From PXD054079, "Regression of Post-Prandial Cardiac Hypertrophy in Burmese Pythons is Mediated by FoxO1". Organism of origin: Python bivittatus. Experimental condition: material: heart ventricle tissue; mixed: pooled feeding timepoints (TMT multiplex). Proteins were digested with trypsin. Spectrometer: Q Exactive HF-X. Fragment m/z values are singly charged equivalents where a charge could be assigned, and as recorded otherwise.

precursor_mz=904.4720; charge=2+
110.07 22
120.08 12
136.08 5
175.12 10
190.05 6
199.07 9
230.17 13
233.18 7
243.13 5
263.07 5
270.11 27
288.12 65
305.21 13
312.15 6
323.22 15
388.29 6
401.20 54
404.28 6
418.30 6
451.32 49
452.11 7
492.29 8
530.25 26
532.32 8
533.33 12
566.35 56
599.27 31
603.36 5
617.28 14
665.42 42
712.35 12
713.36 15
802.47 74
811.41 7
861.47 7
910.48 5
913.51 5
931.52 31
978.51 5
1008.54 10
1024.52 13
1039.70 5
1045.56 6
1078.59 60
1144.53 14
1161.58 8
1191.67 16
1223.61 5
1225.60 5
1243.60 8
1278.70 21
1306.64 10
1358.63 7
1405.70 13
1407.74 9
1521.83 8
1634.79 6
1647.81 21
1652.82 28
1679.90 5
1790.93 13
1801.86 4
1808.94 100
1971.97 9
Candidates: {"(ac)-SSALESLFEHVDK(tmtpro)": "99%"}
PTMs: acetylation on the N-terminus and a TMTpro tag on K13
Elemental formula: C74[13C]7H127N17[15N]2O27
Mass error: -1.7 ppm
Matched intensity: 59%
Cleavages seen: 10 of 12
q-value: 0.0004
Protein match: Cytosolic non-specific dipeptidase (CNDP2, A0A9F2RA17)
Position in protein: 2-14
What each peak is: {"802.47": "y4", "288.12": "b3", "1078.59": "y6", "566.35": "y2", "401.20": "b4", "451.32": "y1", "665.42": "y3", "599.27": "b6-18", "931.52": "y5", "270.11": "b3-18", "530.25": "b5", "110.07": "Imm-H", "1278.70": "y8", "1191.67": "y7", "617.28": "b6", "305.21": "cleaved tag", "120.08": "Imm-F", "712.35": "b7-18", "199.07": "b2-18", "1407.74": "y9", "913.51": "y5-18", "243.13": "int(LE)"}